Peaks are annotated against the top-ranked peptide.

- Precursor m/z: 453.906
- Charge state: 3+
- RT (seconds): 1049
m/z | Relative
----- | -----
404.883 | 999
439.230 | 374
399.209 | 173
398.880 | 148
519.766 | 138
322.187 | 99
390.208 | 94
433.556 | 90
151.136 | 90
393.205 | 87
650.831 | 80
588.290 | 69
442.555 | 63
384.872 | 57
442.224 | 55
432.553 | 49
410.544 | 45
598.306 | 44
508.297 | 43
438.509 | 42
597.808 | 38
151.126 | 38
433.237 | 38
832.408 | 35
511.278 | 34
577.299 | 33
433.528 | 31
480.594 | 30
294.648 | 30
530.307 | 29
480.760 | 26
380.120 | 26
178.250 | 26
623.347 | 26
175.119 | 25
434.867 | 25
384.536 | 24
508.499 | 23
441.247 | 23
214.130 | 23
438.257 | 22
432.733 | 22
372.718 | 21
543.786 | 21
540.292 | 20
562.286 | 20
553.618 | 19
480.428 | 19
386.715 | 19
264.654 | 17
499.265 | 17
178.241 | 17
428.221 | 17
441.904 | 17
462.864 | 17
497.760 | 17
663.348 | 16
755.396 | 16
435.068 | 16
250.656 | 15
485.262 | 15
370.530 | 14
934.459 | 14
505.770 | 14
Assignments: 322.19: y2 +RF, 588.29: y4 +HE, 294.65: y4++, 832.41: y6 +PF, 214.13: b3++ +RRN, 264.65: b4++ +T, 386.72: b6++ +PF, 519.77: b8++ +HE, 511.28: b4-NH3, 755.40: b6-NH3
Putative IDs:
- RRNTPFHERF 90%
Theoretical neutral mass: 1358.6956 Da | Backbone bonds with an ion: 4 of 9 | From protein: Vitamin K-dependent gamma-carboxylase (GGCX, P38435) | Species: Homo sapiens | Observed mass: 1358.696 Da | Order not fixed by the main ion series: R1-N3, P5-F6, H7-E8, R9-F10

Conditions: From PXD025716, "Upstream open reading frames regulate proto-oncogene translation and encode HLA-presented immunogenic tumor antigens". The sample comes from Homo sapiens. Sample details: material: CD34-enriched hematopoietic progenitor cells from mobilized blood; clinical group: benign (no hematological malignancy); extract: HLA class I peptides (W6/32 immunoaffinity); method: nano-LC-MS/MS, Orbitrap Fusion Lumos, CID, positive. Data were acquired on peptides that had not been treated with a protease. The technique used to fragment the peptides was CID.